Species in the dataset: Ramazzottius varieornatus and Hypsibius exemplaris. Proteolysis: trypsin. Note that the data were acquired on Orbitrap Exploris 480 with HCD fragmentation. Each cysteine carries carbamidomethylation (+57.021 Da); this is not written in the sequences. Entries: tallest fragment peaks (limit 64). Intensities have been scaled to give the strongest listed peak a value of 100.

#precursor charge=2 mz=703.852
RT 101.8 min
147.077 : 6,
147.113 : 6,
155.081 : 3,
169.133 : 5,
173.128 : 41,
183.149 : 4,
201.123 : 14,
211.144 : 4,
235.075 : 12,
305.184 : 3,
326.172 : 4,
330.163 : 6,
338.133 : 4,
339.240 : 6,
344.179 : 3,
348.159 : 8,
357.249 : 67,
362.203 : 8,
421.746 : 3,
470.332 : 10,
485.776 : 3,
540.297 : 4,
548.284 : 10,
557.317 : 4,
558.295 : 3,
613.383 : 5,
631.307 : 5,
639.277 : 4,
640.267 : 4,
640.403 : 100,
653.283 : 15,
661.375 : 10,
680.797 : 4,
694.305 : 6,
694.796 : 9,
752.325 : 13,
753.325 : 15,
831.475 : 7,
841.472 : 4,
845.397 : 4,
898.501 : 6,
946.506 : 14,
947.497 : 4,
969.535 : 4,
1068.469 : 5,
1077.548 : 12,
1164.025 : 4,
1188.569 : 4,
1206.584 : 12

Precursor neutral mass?
That works out to 1405.689 Da: (m/z − 1.00728) × 2.

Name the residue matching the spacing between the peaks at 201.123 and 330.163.
The gap equals 129.040 and corresponds to glutamate (E), which has a residue mass of 129.043.

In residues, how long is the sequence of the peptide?
Residues: 13.

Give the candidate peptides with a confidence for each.
SIEMDGLLWGASK (near certain, 99%)

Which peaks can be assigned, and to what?
147.113 → y1
173.128 → a2
201.123 → b2
305.184 → y3
330.163 → b3
362.203 → y4
548.284 → y5
661.375 → y6
831.475 → y8
946.506 → y9
1077.548 → y10
1188.569 → y11-H2O
1206.584 → y11

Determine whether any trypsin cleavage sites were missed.
No missed sites.

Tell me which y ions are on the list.
y1, y3, y4, y5, y6, y8, y9, y10 and y11.

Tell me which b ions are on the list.
b2 and b3.